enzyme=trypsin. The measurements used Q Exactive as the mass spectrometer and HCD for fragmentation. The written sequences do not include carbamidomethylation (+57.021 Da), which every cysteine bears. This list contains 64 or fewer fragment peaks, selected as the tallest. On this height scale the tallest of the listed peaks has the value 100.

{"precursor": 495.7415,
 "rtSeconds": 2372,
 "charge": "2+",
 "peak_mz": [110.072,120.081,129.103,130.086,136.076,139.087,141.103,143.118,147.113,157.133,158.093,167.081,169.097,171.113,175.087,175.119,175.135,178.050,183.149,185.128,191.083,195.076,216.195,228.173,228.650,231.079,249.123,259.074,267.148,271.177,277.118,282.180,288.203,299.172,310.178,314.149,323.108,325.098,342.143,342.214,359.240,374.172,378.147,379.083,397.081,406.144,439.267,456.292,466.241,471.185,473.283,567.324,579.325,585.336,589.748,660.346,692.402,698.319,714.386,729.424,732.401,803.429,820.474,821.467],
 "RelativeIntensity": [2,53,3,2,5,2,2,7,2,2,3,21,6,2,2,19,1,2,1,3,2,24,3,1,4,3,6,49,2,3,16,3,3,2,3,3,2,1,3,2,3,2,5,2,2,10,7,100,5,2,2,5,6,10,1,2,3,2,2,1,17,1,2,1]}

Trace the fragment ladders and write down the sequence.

The precursor ion (m/z 495.7415, charge 2+) has a neutral mass of 989.468 Da.

y-ion series, C-terminus onward, starting at 19.018 (water plus a proton):
y1 175.119: +156.101 = R
y2 288.203: +113.084 = L/I
y3 359.240: +71.037 = A
y4 456.292: +97.052 = P
y5 585.336: +129.044 = E
y6 732.401: +147.065 = F
Spacing between the final y ion and MH+: 258.07 = maybe E + E

For the b series, read from the N-terminus and start from a proton (1.007):
b2 259.074: +258.067 = maybe E + E
b3 406.144: +147.070 = F

That gives [gap 258.067]FEPALR; these steps do not settle the rest. Any L could be I.

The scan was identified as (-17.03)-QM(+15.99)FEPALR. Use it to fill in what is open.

(-17.03)-QM(+15.99) weighs 258.067, for the gap of 258.067.
Its calculated mass is 989.464 Da, and the precursor gives 989.468.

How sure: firm
Marked peaks: y4 = 456.292, imm(F) = 120.081, b2 = 259.074, b2-64 = 195.076, y1 = 175.119, y6 = 732.401, FE internal = 277.118, b3 = 406.144, y5 = 585.336, y4-17 = 439.267, PA internal = 169.097, FE-28 internal = 249.123, a3 = 378.147, y5-18 = 567.324, y4^2 = 228.650, y2 = 288.203, PAL internal = 282.180, b3-64 = 342.143, y2-17 = 271.177, y3 = 359.240, a2 = 231.079, y1-17 = 158.093, AL internal = 185.128, b4-64 = 471.185, y3-17 = 342.214, y6-18 = 714.386, AL-28 internal = 157.133, PA-28 internal = 141.103, FEP internal = 374.172